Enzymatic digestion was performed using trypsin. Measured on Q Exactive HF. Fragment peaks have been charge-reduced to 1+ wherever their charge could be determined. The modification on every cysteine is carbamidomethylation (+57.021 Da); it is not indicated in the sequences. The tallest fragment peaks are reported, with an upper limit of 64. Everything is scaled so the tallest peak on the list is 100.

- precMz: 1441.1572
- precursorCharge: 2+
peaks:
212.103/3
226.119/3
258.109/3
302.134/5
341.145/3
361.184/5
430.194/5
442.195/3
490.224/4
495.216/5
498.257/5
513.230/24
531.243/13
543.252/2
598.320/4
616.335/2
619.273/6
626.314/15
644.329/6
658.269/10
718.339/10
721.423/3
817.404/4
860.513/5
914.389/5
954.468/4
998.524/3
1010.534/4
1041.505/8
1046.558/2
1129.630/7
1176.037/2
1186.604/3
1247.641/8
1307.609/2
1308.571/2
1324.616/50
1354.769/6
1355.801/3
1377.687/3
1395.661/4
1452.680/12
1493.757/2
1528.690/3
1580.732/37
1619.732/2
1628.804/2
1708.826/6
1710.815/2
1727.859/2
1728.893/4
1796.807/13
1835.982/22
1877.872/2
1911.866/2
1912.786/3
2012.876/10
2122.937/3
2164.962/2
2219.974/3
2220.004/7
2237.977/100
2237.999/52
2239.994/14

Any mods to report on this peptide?
The answer is no.

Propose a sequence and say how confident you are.
1) TAEQTIPQTDTDGAGAPGESHVVEEARD (0.99)

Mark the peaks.
internal-PQ	226.119
internal-EQ	258.109
b3	302.134
y3	361.184
b4	430.194
internal-PQTD	442.195
y4	490.224
b5-18	513.230
b5	531.243
a6	616.335
y5	619.273
b6-18	626.314
b6	644.329
internal-PQTDTD	658.269
y6	718.339
y7	817.404
y8	954.468
y9	1041.505
y23^2	1176.037
y12-17	1307.609
y12	1324.616
y13	1395.661
y14	1452.680
y16	1580.732
y18	1796.807
y19	1911.866
y20	2012.876
y21-18	2122.937
y22-18	2219.974
y22	2237.999